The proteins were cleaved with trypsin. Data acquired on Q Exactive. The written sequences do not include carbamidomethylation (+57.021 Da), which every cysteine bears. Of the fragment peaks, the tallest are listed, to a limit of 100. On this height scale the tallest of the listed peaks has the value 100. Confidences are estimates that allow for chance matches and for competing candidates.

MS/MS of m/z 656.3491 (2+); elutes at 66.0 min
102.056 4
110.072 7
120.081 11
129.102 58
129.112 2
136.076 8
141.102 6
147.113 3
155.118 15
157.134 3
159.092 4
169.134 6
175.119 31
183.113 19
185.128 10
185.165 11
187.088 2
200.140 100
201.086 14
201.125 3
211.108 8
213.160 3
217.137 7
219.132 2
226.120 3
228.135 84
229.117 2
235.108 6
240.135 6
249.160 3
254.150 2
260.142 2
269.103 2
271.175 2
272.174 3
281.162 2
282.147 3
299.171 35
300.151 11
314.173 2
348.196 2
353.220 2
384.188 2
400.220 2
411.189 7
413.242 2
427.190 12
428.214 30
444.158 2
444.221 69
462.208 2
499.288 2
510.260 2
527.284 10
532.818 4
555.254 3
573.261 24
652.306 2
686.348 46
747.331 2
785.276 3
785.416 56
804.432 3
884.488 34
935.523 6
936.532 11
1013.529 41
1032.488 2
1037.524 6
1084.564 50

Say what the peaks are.
175.12: y1 +R, 444.22: y4 +PGD, 573.26: y5 +E, 686.35: y6 +L, 785.42: y7 +V, 884.49: y8 +V, 1013.53: y9 +E, 1084.56: y10 +A, 228.14: b2 +NL, 299.17: b3 +A, 428.21: b4 +E, 527.28: b5 +V, 427.19: y4-NH3, 555.25: y5-H2O, 211.11: b2-NH3, 281.16: b3-H2O, 282.15: b3-NH3, 411.19: b4-NH3, 510.26: b5-NH3, 200.14: a2, 271.18: a3, 400.22: a4, 499.29: a5, 157.13: internal LA-CO, 185.13: internal LA, 185.17: internal VL-CO, 201.09: internal AE, 201.13: internal EV-CO, 213.16: internal VL, 229.12: internal EV, 314.17: internal LAE, 413.24: internal LAEV, 102.06: immonium E, 129.11: immonium R

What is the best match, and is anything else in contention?
#1 NLAEVVLEPGDR, probability 0.99

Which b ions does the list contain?
b2, b3, b4 and b5.

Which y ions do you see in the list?
y1, y4, y5, y6, y7, y8, y9 and y10.

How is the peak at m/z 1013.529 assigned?
What appears at m/z 1013.529 is y9, namely the last 9 residues (EVVLEPGDR), charge 1+.